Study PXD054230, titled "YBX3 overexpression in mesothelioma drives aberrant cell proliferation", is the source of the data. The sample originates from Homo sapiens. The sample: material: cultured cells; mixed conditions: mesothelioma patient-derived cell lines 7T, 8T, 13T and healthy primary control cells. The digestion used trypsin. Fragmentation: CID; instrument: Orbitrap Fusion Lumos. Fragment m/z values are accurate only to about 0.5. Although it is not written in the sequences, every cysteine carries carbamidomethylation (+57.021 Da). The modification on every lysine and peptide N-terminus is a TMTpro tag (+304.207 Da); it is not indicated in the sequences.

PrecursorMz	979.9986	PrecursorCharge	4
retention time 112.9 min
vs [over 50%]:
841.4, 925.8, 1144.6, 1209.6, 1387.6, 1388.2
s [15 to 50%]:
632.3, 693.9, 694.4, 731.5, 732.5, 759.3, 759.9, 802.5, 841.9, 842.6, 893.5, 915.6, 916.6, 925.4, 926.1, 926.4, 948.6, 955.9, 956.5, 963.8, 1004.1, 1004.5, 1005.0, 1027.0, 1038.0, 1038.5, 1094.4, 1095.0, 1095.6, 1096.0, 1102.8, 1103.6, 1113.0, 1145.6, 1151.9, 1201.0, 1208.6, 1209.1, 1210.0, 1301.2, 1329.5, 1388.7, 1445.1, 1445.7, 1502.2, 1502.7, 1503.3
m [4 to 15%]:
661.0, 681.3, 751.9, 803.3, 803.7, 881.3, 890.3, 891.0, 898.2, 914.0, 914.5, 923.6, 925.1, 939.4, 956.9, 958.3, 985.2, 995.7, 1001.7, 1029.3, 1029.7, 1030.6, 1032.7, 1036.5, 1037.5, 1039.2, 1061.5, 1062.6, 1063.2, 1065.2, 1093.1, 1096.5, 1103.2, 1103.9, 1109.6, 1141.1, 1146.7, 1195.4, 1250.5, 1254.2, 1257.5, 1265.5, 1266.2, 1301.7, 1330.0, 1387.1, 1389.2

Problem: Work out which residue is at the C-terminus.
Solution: It is lysine (K).

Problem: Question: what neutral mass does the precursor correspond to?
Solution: 3915.965 Da, from (m/z − 1.00728) × 4.

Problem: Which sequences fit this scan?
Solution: VDIVAINDPFIDLNYMVYMFQYDSTHGK
Probability correct: 99%

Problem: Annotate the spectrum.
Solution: 1144.6: b8; 1387.6: y20(2+); 925.4: y20(3+); 1004.5: b15(2+); 1095.0: y15(2+); 731.5: b4; 802.5: b5; 915.6: b6; 1145.6: b8 iso1; 1208.6: y17(2+); 955.9: y13(2+); 948.6: y6; 916.6: b6 iso1; 632.3: b3; 1029.7: b7; 1037.5: y14(2+); 1266.2: b19(2+); 1030.6: b7 iso1

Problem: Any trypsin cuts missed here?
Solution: No, none.

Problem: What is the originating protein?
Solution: Glyceraldehyde-3-phosphate dehydrogenase (GAPDH, P04406), residues 28 to 55.